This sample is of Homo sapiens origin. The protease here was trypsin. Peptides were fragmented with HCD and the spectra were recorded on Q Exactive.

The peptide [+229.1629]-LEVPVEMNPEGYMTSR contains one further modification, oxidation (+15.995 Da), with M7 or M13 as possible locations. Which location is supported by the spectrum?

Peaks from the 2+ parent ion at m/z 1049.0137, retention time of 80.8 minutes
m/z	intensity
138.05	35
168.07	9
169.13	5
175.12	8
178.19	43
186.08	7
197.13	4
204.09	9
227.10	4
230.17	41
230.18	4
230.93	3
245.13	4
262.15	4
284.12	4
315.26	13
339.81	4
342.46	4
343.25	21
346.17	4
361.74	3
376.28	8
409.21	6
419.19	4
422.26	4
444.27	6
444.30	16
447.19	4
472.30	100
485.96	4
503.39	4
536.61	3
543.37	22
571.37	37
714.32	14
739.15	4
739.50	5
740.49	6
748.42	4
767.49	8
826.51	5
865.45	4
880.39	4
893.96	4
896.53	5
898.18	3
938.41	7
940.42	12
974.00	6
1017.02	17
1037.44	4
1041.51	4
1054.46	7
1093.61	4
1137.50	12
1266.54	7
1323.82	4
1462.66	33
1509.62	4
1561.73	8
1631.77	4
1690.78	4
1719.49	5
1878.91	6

Putting the modification on M7 matches y6 at 714.32, y8 at 940.42 and y9 at 1054.46; putting it on M13 does not. The modified site is M7, giving [+229.1629]-LEVPVEM[+15.9949]NPEGYMTSR.

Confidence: high, 99%
Explained peaks: 472.30 b2 | 230.17 intact tag | 571.37 b3 | 1462.66 y13-CH4SO | 543.37 a3 | 343.25 b1 | 1017.02 precursor-CH4SO^2 | 444.30 a2 | 714.32 y6 | 315.26 a1 | 1137.50 y10-CH4SO | 940.42 y8 | 767.49 b5 | 175.12 y1 | 1561.73 y14-CH4SO | 1266.54 y11-CH4SO | 1054.46 y9 | 169.13 int VP-CO | 739.50 a5 | 896.53 b6 | 1690.78 y15-CH4SO | 447.19 int PEGY | 1093.61 b8-CH4SO | 346.17 y3-NH3 | 284.12 int PEG | 227.10 int PE | 245.13 y2-NH3 | 1037.44 y9-NH3 | 197.13 int VP | 262.15 y2